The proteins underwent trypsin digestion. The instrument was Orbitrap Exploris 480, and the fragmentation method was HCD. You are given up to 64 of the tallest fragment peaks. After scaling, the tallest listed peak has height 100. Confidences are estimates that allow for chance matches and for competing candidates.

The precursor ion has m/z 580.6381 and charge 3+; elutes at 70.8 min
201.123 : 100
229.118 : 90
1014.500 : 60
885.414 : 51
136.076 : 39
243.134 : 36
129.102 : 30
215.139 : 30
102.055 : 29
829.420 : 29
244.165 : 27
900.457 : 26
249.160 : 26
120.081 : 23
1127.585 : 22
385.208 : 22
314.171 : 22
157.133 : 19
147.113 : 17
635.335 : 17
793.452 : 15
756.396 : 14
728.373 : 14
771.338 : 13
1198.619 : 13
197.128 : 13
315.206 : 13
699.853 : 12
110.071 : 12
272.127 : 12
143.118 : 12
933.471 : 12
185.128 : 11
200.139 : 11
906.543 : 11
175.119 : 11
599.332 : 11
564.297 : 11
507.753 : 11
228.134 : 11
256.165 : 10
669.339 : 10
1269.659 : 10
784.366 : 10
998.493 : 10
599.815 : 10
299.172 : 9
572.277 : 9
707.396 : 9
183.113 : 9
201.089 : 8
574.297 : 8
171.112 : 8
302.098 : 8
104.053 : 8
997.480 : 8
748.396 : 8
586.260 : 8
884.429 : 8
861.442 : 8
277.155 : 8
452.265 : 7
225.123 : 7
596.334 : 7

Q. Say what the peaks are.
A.
* 102.055 = E immonium
* 110.071 = H immonium
* 120.081 = F immonium
* 129.102 = y1-H2O
* 147.113 = y1
* 157.133 = int AI-CO
* 185.128 = int AI
* 200.139 = int IN-CO
* 201.089 = int EA
* 201.123 = a2
* 215.139 = int EL-CO
* 225.123 = int EL-H2O
* 228.134 = int IN
* 229.118 = b2
* 243.134 = int EL
* 244.165 = y2
* 256.165 = int AAI
* 272.127 = int EAA
* 299.172 = int AIN
* 314.171 = int LEA
* 315.206 = y3
* 385.208 = int LEAA
* 452.265 = y4
* 507.753 = y9++
* 564.297 = y10++
* 599.332 = y5
* 599.815 = y11++
* 635.335 = y12++
* 699.853 = y13++
* 728.373 = y6
* 756.396 = y14++
* 829.420 = y7
* 900.457 = y8
* 997.480 = y9-NH3
* 1014.500 = y9
* 1127.585 = y10
* 1198.619 = y11
* 1269.659 = y12

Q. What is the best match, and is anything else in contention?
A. {"VELEAAINATEFHAPK": "99%"}

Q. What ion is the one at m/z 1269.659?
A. The ion y12 gives the peak at m/z 1269.659; it corresponds to the last 12 residues (AAINATEFHAPK), charge 1+.

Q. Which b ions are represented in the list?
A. b2.

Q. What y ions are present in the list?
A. y1, y2, y3, y4, y5, y6, y7, y8, y9, y10, y11, y12, y13 and y14.